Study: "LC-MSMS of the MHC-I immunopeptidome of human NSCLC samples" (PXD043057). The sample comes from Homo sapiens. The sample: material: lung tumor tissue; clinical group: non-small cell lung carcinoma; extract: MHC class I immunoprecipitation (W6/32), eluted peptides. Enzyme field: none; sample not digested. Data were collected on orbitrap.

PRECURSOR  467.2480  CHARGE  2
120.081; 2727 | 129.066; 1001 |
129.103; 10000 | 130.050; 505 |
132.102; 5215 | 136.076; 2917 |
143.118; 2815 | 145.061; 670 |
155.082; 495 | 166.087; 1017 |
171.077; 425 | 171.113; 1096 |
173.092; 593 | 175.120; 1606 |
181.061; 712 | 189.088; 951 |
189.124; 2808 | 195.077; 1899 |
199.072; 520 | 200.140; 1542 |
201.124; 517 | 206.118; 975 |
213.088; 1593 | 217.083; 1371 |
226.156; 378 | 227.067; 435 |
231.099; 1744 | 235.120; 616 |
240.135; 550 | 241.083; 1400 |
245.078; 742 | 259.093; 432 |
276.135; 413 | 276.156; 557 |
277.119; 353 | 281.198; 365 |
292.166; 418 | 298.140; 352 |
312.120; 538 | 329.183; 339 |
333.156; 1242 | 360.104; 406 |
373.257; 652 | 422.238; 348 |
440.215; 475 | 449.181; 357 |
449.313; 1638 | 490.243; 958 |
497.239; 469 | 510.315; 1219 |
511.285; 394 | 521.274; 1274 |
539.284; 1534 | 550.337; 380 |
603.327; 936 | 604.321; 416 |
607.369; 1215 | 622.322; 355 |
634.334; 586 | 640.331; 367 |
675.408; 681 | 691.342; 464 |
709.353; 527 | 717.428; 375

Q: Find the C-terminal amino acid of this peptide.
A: Leucine or isoleucine (L/I)

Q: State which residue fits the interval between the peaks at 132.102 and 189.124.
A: The difference is 57.022, which corresponds to glycine (G), residue mass 57.021.

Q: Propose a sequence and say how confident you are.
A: EEAKVTSGL - almost certain

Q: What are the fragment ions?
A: 132.102 (y1), 189.124 (y2), 276.156 (y3), 675.408 (y7), 259.093 (b2), 171.113 (y2-H2O), 241.083 (b2-H2O), 312.120 (b3-H2O), 440.215 (b4-H2O), 539.284 (b5-H2O), 640.331 (b6-H2O), 231.099 (a2), 329.183 (int(EAK))

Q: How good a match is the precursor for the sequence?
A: Calculated m/z: 467.2480; error: 0.0 ppm.